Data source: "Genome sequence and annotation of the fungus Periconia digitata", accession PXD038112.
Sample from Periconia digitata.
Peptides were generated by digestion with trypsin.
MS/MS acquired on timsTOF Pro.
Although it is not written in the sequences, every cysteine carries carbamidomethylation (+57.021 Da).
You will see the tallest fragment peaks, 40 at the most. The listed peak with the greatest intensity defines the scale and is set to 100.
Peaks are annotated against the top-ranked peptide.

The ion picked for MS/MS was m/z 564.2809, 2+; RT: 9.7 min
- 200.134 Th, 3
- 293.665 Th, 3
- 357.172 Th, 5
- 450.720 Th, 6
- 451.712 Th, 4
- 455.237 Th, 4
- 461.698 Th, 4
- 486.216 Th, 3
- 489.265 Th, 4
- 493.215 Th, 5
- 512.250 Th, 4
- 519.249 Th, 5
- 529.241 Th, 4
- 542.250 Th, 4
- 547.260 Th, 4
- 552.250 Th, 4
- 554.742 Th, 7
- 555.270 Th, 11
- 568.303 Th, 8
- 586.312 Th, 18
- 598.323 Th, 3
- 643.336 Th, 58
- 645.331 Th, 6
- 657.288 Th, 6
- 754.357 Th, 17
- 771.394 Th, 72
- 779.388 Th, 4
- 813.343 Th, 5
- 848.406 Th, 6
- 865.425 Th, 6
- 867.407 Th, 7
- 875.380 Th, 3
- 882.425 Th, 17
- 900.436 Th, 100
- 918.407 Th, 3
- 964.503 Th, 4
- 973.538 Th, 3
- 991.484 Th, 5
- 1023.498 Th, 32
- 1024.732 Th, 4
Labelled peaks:
489.265  y5
586.312  y6 +P
293.665  y6^2
643.336  y7 +G
771.394  y8 +Q
900.436  y9 +E
450.720  y9^2
357.172  b3 +NLE
542.250  b5 +QG
568.303  y6-18
754.357  y8-17
882.425  y9-18
200.134  a2
555.270  precursor-18^2
ID: NLEQGPTGSPK
Chance of being right: 0.99
Not ruled out: -
Theoretical neutral mass: 1126.5619 Da
Share of listed intensity explained: 69%
From protein: peptidylprolyl isomerase (PDIGIT_LOCUS8617, A0A9W4UJS7)
Protein's organism: Periconia digitata
Neutral mass: 1126.547 Da
Residues whose order the peaks leave open: N1-L2, T7-K11